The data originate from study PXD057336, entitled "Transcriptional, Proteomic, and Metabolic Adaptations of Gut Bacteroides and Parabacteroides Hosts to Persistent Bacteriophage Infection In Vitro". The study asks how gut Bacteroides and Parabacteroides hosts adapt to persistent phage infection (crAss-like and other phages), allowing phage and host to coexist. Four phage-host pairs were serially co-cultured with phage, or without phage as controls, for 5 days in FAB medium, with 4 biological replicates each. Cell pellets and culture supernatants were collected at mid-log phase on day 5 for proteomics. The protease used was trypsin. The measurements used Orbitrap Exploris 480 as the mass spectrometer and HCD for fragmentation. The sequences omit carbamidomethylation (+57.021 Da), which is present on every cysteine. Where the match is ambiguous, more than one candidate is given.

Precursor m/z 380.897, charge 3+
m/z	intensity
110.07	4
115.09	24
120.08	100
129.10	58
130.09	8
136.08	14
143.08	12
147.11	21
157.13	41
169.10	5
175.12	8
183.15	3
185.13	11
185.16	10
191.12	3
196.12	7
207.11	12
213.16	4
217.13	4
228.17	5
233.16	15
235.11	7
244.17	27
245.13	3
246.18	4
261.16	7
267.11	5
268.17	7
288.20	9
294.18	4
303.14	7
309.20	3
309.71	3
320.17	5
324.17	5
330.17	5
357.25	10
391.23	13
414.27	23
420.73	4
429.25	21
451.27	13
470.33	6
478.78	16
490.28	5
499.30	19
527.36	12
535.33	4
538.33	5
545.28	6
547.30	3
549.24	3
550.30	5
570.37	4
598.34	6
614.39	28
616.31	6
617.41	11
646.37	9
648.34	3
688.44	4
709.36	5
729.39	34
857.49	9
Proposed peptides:
* ALVKLD[Dehydrated]GAPFK (high, 85%)
* anything else (very low, 15%)
Cleavages seen: 8 of 10
Precursor neutral mass: 1139.669 Da
Peak identities: 147.11 y1; 294.18 y2; 391.23 y3; 196.12 y3^2; 616.31 y6; 729.39 y7; 857.49 y8; 429.25 y8^2; 478.78 y9^2; 535.33 y10^2; 185.13 b2; 129.10 y1-18; 130.09 y1-17; 420.73 y8-17^2; 157.13 a2; 120.08 immonium F